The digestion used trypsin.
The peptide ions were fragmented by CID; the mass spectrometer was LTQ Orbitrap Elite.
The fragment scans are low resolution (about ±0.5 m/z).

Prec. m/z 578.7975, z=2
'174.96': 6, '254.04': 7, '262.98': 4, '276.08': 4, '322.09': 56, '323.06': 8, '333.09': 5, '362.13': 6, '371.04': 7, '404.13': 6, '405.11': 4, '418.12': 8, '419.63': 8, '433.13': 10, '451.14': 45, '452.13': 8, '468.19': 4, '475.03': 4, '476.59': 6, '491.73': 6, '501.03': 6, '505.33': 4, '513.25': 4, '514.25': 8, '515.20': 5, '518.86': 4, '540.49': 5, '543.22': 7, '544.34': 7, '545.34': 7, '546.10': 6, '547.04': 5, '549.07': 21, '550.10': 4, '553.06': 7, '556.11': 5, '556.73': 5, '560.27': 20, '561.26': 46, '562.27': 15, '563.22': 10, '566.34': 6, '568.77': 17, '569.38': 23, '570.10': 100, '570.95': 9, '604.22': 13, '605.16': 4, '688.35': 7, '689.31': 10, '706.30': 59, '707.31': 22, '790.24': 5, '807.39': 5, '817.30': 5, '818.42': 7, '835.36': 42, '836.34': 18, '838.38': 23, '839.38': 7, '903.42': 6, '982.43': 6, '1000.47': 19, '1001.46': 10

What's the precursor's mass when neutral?
Mass (neutral) 1155.580 Da, computed as (m/z − 1.00728) × 2.

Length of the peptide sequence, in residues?
9 amino acid residues.

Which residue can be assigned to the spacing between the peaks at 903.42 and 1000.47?
Here the gap is 97.05, a match for proline (P) with its residue mass of 97.05.

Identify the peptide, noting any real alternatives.
RPLSHDEFR
Estimated probability: 99%

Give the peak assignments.
174.96: y1
322.09: y2
451.14: y3
566.34: y4
790.24: y6
903.42: y7
1000.47: y8
254.04: b2
706.30: b6
835.36: b7
433.13: y3-H2O
688.35: b6-H2O
689.31: b6-NH3
817.30: b7-H2O
818.42: b7-NH3
807.39: a7
570.10: precursor-H2O(2+)
452.13: y3 M+1
707.31: b6 M+1
836.34: b7 M+1
1001.46: y8 M+1

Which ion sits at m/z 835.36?
It is b7 at m/z 835.36: the first 7 residues (RPLSHDE), charge 1+.

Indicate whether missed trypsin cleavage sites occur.
No missed cleavages.